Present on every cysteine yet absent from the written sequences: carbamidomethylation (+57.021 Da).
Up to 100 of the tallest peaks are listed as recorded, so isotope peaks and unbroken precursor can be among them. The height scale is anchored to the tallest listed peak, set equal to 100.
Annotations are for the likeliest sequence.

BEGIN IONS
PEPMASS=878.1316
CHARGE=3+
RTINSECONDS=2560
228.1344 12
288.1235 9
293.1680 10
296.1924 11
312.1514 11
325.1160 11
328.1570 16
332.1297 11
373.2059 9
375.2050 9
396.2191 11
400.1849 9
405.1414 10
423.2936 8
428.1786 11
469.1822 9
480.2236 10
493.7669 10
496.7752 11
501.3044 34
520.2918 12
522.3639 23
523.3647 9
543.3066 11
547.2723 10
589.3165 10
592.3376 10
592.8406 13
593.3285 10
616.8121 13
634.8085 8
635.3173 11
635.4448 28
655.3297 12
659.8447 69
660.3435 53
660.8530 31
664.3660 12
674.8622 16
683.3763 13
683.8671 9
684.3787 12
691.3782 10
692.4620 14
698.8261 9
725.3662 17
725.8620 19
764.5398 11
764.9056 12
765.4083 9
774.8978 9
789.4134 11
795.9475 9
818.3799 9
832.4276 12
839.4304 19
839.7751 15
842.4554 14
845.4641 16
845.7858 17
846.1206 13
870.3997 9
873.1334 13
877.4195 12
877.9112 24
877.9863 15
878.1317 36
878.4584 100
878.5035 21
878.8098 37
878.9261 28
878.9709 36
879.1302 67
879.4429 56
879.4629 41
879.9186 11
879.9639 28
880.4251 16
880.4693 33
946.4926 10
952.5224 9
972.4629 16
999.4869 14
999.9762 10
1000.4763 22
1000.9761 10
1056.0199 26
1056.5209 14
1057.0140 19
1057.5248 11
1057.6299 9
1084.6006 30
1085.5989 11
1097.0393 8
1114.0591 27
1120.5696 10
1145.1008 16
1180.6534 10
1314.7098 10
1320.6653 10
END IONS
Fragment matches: 373.2059 y3, 501.3044 y4, 664.3660 y5, 1120.5696 y9, 659.8447 y11 2+, 725.3662 y12 2+, 774.8978 y13 2+, 999.4869 y17 2+, 1056.0199 y18 2+, 296.1924 b3, 522.3639 b5, 635.4448 b6, 692.4620 b7, 1084.6006 b10, 1314.7098 b12, 878.1317 parent 3+, 423.2936 internal PVLL, 655.3297 internal PTELDV, 523.3647 b5 isotope, 660.3435 y11 2+ isotope, 725.8620 y12 2+ isotope, 878.4584 parent 3+ isotope, 1056.5209 y18 2+ isotope, 1057.0140 y18 2+ 2nd isotope, 1057.5248 y18 2+ 3rd isotope, 1085.5989 b10 isotope
Putative peptide: VPVLLIGDYNVMPTELDVYKPEK
Conf.: 0.99
Modified residues: none
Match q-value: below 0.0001
Residues whose order the peaks leave open: V1-V3, D8-N10, P13-T14, E15-V18, P21-K23

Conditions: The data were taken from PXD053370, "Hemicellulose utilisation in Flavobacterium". Species of origin: Flavobacterium sp. F52. Sample conditions: strain: DSM2064 (UW101); material: whole cells; medium: minimal A medium with xyloglucan. The peptides come from proteins digested with trypsin. The data come from Orbitrap Fusion.